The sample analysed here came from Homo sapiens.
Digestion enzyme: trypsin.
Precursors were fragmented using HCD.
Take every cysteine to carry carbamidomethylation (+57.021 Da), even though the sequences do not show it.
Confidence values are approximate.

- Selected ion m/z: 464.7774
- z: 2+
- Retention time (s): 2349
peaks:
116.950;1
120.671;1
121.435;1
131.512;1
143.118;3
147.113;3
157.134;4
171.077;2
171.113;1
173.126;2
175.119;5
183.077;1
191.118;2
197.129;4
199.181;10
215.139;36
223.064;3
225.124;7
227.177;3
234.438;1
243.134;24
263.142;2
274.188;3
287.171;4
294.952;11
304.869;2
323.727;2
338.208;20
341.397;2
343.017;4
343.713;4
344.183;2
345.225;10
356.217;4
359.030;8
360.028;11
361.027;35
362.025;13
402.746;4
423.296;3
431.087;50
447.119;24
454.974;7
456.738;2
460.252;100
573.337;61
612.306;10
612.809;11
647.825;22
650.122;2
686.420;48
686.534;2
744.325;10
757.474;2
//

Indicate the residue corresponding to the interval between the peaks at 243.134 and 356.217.
The gap comes to 113.083. The residue that fits is leucine or isoleucine (L/I), residue mass 113.084.

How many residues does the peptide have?
8 amino acid residues.

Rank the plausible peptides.
EIIIN(+0.98)AVR 0.99

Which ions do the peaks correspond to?
- 143.118: internal AV-CO
- 171.113: internal AV
- 175.119: y1
- 199.181: internal II-CO
- 215.139: a2
- 225.124: b2-H2O
- 227.177: internal II
- 243.134: b2
- 274.188: y2
- 287.171: y5(2+)
- 338.208: b3-H2O
- 343.713: y6(2+)
- 345.225: y3
- 356.217: b3
- 460.252: y4
- 573.337: y5
- 686.420: y6

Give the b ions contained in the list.
b2 and b3.